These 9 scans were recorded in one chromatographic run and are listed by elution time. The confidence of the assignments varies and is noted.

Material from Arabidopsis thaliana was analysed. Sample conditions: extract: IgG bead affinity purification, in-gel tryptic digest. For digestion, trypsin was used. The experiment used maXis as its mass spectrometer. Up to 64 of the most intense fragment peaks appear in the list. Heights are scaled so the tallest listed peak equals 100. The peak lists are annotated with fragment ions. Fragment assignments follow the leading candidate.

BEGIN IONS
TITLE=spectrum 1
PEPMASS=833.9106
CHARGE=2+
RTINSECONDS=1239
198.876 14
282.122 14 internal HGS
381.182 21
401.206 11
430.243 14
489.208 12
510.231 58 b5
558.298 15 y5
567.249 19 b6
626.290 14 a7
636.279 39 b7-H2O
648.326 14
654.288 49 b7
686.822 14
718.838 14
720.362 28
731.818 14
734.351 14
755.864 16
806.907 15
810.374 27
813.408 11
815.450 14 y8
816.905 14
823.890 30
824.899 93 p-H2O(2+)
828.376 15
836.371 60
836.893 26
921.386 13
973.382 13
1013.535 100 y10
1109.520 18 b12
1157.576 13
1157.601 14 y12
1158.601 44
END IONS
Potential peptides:
1. ISGN(+0.98)HGSPTASVAQSPR 60%

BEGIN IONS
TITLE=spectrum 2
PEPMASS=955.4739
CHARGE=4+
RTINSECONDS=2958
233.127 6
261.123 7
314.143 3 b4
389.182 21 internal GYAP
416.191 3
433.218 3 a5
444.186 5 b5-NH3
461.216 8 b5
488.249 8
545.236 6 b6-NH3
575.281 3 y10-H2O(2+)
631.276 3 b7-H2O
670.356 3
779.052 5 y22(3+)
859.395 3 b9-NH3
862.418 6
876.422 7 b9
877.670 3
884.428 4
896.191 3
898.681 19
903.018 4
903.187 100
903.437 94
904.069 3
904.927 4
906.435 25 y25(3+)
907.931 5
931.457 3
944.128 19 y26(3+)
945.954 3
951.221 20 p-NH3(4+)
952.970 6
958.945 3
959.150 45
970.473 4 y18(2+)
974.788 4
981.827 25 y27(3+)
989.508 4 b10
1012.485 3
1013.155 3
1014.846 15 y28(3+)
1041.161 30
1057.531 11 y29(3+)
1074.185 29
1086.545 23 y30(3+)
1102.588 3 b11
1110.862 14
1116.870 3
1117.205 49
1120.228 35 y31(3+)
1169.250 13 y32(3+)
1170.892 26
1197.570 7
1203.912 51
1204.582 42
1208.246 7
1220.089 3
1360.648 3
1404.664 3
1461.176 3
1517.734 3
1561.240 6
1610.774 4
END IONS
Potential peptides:
1. GAANFTSQVIIMNHPGQIGN(+0.98)GYAPVLDC(+57.02)HTSHIAVK 65%
2. GAANFTSQVIIMN(+0.98)HPGQIGNGYAPVLDC(+57.02)HTSHIAVK 20%
Positional isomers that this scan does not fully resolve.

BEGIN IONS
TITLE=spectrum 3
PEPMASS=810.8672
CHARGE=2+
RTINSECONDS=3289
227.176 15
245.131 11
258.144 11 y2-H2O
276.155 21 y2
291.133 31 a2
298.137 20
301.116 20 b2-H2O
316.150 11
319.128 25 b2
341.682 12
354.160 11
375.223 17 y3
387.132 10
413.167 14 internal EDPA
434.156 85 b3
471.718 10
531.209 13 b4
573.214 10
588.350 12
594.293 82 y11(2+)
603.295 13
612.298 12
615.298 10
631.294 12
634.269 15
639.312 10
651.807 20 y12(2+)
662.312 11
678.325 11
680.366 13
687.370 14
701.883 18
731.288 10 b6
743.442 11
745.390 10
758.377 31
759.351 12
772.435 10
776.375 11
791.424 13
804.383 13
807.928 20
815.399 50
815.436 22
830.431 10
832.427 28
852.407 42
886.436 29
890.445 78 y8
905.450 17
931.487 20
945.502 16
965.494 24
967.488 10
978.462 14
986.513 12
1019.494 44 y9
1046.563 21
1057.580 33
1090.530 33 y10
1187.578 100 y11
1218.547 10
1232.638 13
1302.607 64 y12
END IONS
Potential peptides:
1. (+42.01)-FEDPAEGEDTLVEK 85%
Mods: acetylation on the N-terminus
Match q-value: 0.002

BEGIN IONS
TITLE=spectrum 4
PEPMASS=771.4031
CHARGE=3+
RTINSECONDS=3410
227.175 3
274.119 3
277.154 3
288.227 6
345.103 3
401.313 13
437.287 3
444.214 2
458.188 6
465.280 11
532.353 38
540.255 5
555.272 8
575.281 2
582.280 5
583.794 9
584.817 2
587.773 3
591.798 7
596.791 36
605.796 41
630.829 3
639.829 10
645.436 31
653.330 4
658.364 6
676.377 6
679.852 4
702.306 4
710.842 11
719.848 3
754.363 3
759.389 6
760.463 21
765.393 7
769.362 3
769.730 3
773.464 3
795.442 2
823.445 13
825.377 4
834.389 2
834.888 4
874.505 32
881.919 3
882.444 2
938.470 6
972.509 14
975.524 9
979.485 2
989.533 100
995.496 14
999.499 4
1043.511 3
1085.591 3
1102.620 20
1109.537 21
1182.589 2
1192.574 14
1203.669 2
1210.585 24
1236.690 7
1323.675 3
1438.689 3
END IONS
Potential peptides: unknown

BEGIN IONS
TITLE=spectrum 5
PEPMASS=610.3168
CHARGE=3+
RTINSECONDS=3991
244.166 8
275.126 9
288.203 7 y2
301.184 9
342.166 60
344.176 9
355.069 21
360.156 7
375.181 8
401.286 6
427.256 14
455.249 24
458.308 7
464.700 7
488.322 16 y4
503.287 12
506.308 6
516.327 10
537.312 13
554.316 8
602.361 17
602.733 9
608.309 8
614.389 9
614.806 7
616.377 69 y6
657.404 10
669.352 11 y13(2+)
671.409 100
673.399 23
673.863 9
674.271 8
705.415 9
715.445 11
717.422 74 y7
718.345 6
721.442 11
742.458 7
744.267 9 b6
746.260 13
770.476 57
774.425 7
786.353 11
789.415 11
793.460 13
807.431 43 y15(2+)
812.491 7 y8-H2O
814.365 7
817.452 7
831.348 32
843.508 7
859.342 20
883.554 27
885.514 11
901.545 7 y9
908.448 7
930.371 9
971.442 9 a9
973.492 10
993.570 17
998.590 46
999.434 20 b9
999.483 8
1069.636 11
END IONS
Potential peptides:
1. SQYLDDIAALTGATVIR and a sodium ion in place of a proton (+21.982 Da), position not fixed by the fragments 90%

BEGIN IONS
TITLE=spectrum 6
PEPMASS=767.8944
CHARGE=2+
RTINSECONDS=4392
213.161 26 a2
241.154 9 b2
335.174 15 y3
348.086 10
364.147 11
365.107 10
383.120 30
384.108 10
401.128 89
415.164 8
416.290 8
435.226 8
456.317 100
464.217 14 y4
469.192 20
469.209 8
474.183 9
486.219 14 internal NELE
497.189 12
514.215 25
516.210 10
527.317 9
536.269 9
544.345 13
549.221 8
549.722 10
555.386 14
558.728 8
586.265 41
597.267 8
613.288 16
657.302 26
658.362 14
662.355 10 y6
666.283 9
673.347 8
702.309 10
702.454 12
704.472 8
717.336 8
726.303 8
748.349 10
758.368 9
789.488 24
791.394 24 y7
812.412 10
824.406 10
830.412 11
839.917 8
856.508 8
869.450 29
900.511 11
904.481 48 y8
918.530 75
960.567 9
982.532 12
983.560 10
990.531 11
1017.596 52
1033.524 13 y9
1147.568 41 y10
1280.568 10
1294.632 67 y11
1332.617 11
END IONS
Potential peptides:
1. (+26.02)-TLFNELEVVEGMK 75%

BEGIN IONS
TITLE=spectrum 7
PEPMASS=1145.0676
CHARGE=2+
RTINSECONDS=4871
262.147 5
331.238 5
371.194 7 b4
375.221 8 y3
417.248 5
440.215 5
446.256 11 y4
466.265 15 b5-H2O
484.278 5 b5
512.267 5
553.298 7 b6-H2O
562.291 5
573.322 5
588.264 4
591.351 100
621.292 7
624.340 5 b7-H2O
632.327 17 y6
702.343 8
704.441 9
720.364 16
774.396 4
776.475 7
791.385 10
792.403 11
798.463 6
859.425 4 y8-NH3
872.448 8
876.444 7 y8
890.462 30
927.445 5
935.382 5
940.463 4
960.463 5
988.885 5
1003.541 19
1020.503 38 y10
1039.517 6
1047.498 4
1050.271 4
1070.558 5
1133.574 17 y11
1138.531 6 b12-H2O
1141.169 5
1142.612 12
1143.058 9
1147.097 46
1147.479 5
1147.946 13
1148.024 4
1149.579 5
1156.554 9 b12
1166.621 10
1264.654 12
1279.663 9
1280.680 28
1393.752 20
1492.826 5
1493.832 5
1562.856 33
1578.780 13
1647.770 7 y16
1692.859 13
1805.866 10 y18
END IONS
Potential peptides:
1. (+42.01)-AVASISAGNDDLIGSMIADAIDK 30%

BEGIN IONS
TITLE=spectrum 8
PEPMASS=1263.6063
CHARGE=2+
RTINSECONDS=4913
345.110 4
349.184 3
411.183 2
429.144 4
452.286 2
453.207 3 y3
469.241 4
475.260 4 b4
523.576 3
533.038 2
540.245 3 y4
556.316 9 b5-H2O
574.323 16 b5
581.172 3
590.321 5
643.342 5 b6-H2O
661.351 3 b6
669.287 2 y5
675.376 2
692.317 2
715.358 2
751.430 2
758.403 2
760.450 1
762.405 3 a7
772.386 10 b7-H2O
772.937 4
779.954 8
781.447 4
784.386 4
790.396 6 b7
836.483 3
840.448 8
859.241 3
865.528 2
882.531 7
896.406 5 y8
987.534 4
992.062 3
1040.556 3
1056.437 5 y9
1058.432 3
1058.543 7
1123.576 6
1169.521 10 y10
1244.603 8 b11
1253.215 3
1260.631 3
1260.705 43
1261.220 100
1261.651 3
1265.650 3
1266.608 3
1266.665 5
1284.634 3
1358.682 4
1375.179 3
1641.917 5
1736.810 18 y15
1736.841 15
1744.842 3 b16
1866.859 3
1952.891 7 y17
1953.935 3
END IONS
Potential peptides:
1. (+26.02)-LSFTVSEPEDLLLC(+57.02)GGLESYDR 85%
Mods: an acetaldehyde adduct on the N-terminus and carbamidomethylation on C14
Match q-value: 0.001

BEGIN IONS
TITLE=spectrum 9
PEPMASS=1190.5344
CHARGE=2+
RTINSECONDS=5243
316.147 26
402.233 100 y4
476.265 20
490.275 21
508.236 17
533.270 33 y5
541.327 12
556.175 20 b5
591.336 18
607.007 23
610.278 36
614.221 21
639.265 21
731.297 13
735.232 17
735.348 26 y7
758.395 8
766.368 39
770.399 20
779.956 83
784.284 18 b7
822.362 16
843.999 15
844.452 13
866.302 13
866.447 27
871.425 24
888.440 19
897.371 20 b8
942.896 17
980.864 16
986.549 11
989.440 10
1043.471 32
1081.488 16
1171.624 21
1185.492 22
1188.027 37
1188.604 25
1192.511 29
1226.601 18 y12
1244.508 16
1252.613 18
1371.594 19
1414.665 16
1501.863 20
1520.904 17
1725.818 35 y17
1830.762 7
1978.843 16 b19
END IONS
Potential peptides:
1. AC(+47.98)DAFVELADASGYALAMMPSAK 35%